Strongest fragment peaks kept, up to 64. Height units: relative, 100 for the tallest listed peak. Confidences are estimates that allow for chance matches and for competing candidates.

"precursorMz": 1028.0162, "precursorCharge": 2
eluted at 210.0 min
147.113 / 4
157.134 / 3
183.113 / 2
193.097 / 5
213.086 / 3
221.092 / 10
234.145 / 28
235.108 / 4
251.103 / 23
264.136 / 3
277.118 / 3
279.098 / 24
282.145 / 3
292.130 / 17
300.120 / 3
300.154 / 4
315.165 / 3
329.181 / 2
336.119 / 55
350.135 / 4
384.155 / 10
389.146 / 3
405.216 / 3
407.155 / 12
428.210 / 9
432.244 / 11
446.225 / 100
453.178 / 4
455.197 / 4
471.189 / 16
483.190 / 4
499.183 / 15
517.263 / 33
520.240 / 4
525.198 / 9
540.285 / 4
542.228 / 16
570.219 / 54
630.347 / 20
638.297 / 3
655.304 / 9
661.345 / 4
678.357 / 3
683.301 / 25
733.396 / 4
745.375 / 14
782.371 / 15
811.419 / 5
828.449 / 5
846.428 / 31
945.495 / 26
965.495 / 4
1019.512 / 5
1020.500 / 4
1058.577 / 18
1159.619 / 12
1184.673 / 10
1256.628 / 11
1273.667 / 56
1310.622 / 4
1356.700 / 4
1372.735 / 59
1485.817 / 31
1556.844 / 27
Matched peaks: 446.225 -> y4, 1372.735 -> y13, 1273.667 -> y12, 336.119 -> b3, 570.219 -> b5, 517.263 -> y5, 1485.817 -> y14, 846.428 -> y8, 234.145 -> y2, 1556.844 -> y15, 945.495 -> y9, 683.301 -> b6, 279.098 -> b2, 251.103 -> a2, 630.347 -> y6, 1058.577 -> y10, 292.130 -> int(GYA), 542.228 -> a5, 471.189 -> a4, 499.183 -> b4, 782.371 -> b7, 745.375 -> y7, 1159.619 -> y11, 1256.628 -> y12-NH3, 384.155 -> int(YGY), 221.092 -> int(YG), 655.304 -> a6, 428.210 -> y4-H2O, 193.097 -> int(YG-CO), 1019.512 -> prec-NH3(2+), 235.108 -> int(YA), 147.113 -> y1, 300.154 -> int(DLA), 405.216 -> int(GYAI), 678.357 -> y13-NH3(2+), 300.120 -> int(PDS), 315.165 -> int(VNT), 213.086 -> int(PD), 329.181 -> int(NTL)
Candidate: DYGYAIVNTLVTDLAPDSK (99%)
PTMs: none
Elemental formula: C92H143N21O32
Matched intensity: 87%
Bond coverage: 16 of 18
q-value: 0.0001
Protein: Band 7 domain-containing protein (THAPSDRAFT_40630, B8C1Y2)
Protein positions: 146-164
Precursor neutral mass: 2054.018 Da

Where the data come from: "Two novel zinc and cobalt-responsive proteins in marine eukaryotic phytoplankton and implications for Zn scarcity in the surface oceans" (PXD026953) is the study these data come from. Sample conditions: organism: Thalassiosira pseudonana; strain: CCMP1335; material: whole cells; treatment: zinc added (no cobalt); time: log phase; medium: EDTA-buffered trace metal seawater medium. The protein sample was treated with trypsin for digestion. Mass spectrometer used: Q Exactive.